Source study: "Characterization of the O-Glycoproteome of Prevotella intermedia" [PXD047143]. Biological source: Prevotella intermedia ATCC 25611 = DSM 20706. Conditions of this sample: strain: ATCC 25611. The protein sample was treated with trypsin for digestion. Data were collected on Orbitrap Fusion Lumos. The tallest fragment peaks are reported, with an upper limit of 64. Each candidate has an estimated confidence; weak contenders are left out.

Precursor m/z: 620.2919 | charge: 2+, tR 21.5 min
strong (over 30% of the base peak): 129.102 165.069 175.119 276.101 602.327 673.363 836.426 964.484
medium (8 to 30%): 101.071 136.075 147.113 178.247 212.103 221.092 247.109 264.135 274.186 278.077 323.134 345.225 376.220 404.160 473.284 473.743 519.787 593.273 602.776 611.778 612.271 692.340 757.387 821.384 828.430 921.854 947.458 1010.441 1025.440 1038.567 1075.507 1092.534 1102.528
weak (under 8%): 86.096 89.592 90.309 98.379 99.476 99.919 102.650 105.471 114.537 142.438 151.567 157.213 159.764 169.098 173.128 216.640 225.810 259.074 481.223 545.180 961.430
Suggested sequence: M(+15.99)QQYAEQAVR
Est. probability: 0.99
Mods: oxidation on M1 | Molecular formula: C51H82N16O18S | Bonds covered: 9 of 9 | Measured neutral mass: 1238.569 Da
Labelled peaks: immonium Q = 101.071, immonium Y = 136.075, y1 = 175.119, b2-64 = 212.103, b2-17 = 259.074, y2 = 274.186, b2 = 276.101, y3 = 345.225, b3 = 404.160, y4 = 473.284, y8-18^2 = 473.743, y5 = 602.327, precursor-17^2 = 611.778, y6 = 673.363, y7 = 836.426, y8-17 = 947.458, y8 = 964.484, y9-17 = 1075.507, y9 = 1092.534